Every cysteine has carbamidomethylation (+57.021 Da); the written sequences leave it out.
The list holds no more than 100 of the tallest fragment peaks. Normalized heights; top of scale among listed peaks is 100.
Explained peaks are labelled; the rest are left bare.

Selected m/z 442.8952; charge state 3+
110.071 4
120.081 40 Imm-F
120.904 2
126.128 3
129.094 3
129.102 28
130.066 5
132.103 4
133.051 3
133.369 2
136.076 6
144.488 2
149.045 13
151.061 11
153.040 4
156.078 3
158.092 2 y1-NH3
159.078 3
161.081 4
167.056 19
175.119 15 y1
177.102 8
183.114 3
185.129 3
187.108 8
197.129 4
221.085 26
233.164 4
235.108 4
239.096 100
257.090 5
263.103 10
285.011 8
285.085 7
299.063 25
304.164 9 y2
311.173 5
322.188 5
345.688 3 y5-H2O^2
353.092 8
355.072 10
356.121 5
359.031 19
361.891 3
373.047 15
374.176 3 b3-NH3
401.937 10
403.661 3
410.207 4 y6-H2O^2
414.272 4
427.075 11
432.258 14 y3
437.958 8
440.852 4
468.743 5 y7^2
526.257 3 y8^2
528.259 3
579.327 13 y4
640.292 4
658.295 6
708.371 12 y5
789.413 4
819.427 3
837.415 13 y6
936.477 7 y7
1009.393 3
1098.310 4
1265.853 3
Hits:
1. KFDVEEFKER	99%
Modified residues: none | Precursor neutral mass: 1325.664 Da | Residues whose order the peaks leave open: K1-F2

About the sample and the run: The sample under study is from Arabidopsis thaliana. Experimental condition: genotype: PRR9:PRR9-GFP transgenic; material: seedlings; treatment: blue light 40 µmol m-2 s-1; time: 5 h blue light from ZT0 (ZT5); medium: MS medium with 3% sucrose; extract: GFP-Trap immunoprecipitation of PRR9-GFP, on-bead trypsin digest. Digestion was done with trypsin. Fragment spectra were generated by HCD and measured on Orbitrap Fusion Lumos.